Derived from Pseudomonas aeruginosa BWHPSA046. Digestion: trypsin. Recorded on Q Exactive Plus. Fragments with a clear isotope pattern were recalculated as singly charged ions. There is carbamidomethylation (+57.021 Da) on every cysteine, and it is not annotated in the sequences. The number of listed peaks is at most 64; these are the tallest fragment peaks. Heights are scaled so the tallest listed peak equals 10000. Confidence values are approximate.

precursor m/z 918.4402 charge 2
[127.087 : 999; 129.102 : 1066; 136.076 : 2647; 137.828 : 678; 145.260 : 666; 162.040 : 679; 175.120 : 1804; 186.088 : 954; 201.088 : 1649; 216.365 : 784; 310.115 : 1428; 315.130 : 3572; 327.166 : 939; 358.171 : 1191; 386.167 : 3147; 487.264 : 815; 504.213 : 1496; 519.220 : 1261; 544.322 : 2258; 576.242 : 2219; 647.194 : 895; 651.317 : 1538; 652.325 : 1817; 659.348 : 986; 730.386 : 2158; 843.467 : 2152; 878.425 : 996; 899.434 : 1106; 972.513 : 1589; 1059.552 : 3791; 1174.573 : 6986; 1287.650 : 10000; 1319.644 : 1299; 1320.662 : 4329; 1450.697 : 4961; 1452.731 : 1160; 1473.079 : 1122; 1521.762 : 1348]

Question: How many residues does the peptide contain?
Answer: Number of residues: 17.

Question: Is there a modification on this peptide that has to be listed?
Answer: The answer is no.

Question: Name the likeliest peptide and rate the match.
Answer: AENAYLDSELADQAGLR
Conf.: 99%

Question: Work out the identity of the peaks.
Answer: 175.120 y1 | 544.322 y5 | 659.348 y6 | 730.386 y7 | 843.467 y8 | 972.513 y9 | 1059.552 y10 | 1174.573 y11 | 1287.650 y12 | 1521.762 y14 | 201.088 b2 | 315.130 b3 | 386.167 b4 | 358.171 a4 | 186.088 int NA | 136.076 immonium Y

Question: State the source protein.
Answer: S9 family peptidase (F7R07_20380, A0A1S1C0F1), residues 35 to 51; number of other genes with the same peptide: 7.

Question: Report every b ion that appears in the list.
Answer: b2, b3 and b4.

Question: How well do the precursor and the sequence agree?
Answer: Error in ppm: -2.1 (calculated m/z 918.4421).

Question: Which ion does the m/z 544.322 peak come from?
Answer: The peak at m/z 544.322 comes from y5, that is, the last 5 residues (QAGLR), charge 1+.